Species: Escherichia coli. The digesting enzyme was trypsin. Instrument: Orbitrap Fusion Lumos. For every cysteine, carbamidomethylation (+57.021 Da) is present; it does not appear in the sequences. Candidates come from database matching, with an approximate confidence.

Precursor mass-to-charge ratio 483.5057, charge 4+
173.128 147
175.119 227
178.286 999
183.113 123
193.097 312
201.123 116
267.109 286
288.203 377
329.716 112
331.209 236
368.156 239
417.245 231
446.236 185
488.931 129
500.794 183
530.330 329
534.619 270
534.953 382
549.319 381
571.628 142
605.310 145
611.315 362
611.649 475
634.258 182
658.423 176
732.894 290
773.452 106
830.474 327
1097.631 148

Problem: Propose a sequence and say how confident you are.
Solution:
1) VTEHHETPGLGDKIELR - firm, 99%

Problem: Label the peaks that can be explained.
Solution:
173.128 a2
175.119 y1
183.113 b2-H2O
201.123 b2
267.109 int EH
288.203 y2
329.716 y5++
368.156 int TEH
417.245 y3
488.931 y13+++
500.794 y9++
530.330 y4
534.619 y14+++
534.953 y14+++ isotope
549.319 y10++
611.315 y16+++
611.649 y16+++ isotope
658.423 y5
732.894 y13++
773.452 y6
830.474 y7
1097.631 y10

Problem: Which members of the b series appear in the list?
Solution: b2.

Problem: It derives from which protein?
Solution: Ion-translocating oxidoreductase complex subunit G (rsxG, P58345), residues 121 to 137.

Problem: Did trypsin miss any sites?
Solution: 1 found, after K13.

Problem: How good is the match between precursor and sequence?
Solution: We calculate m/z 483.5050, so the error is +1.5 ppm.